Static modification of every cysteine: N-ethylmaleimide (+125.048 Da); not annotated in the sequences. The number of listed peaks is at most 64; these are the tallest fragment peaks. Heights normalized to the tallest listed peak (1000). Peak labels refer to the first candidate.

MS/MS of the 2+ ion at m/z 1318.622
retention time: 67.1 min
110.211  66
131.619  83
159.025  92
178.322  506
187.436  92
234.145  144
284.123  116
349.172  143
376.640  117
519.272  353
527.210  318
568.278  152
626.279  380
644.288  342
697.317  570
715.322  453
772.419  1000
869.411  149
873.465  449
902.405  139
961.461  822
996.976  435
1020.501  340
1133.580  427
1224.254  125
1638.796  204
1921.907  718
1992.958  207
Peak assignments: 234.15 -> y2, 284.12 -> internal PGE, 349.17 -> y3, 519.27 -> y5, 527.21 -> b6-H2O, 626.28 -> b7-H2O, 644.29 -> b7, 697.32 -> b8-H2O, 715.32 -> b8, 772.42 -> y8, 873.47 -> y9, 961.46 -> y19++, 996.98 -> y20++, 1020.50 -> y10, 1133.58 -> y11, 1638.80 -> y16, 1921.91 -> y19, 1992.96 -> y20
Top candidate: EETAGGVAPGEGADYVIM[Oxidation]TPGVGLDSK [0.90]
Mods: oxidation on M18 | Formula: C112H178N28O43S | Calculated mass: 2635.2323 Da | Intensity explained: 83% | Bond coverage: 10 of 26 | Neutral mass: 2635.229 Da

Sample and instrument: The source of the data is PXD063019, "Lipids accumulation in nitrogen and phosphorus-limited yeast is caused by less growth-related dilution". The study covers Yarrowia lipolytica and Rhodotorula toruloides. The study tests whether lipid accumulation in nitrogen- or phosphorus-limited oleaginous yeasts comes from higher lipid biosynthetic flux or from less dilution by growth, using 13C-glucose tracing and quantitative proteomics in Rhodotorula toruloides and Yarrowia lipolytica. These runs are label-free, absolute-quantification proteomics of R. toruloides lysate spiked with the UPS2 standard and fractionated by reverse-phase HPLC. Experimental condition: strain: IFO0880; material: cells; method: label-free data-dependent acquisition, Orbitrap Fusion Lumos. Enzymatic digestion was performed using trypsin. The method of fragmentation was HCD.